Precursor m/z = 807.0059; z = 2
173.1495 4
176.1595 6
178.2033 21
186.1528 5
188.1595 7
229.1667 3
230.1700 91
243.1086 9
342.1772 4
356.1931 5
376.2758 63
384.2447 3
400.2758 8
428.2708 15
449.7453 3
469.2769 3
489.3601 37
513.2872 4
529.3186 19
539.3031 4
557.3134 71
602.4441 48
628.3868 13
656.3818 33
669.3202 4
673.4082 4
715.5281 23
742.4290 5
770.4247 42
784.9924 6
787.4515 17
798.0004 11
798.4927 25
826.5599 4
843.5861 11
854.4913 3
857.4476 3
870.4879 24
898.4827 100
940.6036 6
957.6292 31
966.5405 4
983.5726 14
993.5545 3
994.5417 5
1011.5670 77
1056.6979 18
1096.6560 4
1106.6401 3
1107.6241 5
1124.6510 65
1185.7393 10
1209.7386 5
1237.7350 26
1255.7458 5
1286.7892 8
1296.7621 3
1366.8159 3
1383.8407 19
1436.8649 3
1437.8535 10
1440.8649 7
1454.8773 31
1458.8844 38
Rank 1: (tmt)-PTEVNQILIK(tmt) (confident, 99%)
PTMs: a TMT 6/10/11-plex tag on the N-terminus and a TMT 6/10/11-plex tag on K10
Elemental formula: C68[13C]8H131N15[15N]2O20
Mass error: +0.4 ppm
Bonds covered: 9 of 9
Species: Mus musculus
Annotation:
173.1495 4 n/a
176.1595 6 n/a
178.2033 21 n/a
186.1528 5 n/a
188.1595 7 n/a
229.1667 3 n/a
230.1700 91 intact tag
243.1086 9 int(NQ)
342.1772 4 int(VNQ)
356.1931 5 int(NQI)
376.2758 63 y1
384.2447 3 n/a
400.2758 8 a2
428.2708 15 b2
449.7453 3 n/a
469.2769 3 int(NQIL)
489.3601 37 y2
513.2872 4 n/a
529.3186 19 a3
539.3031 4 b3-H2O
557.3134 71 b3
602.4441 48 y3
628.3868 13 a4
656.3818 33 b4
669.3202 4 n/a
673.4082 4 n/a
715.5281 23 y4
742.4290 5 a5
770.4247 42 b5
784.9924 6 n/a
787.4515 17 n/a
798.0004 11 parent-H2O++
798.4927 25 parent-NH3++
826.5599 4 y5-NH3
843.5861 11 y5
854.4913 3 n/a
857.4476 3 n/a
870.4879 24 a6
898.4827 100 b6
940.6036 6 y6-NH3
957.6292 31 y6
966.5405 4 n/a
983.5726 14 a7
993.5545 3 b7-H2O
994.5417 5 b7-NH3
1011.5670 77 b7
1056.6979 18 y7
1096.6560 4 a8
1106.6401 3 b8-H2O
1107.6241 5 b8-NH3
1124.6510 65 b8
1185.7393 10 y8
1209.7386 5 a9
1237.7350 26 b9
1255.7458 5 n/a
1286.7892 8 y9
1296.7621 3 n/a
1366.8159 3 n/a
1383.8407 19 n/a
1436.8649 3 n/a
1437.8535 10 n/a
1440.8649 7 n/a
1454.8773 31 n/a
1458.8844 38 n/a

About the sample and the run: Species sampled: Mus musculus. Recorded for this sample: run type: fraction series; material: liver; genotype: Hlcs floxed; time: 24 h fasted; tmt mix: eGFP-injected control and iCre-injected Hlcs liver knockout; fraction: 8. Proteins were proteolysed with trypsin. Instrument: Orbitrap Fusion Lumos (fragmentation by HCD).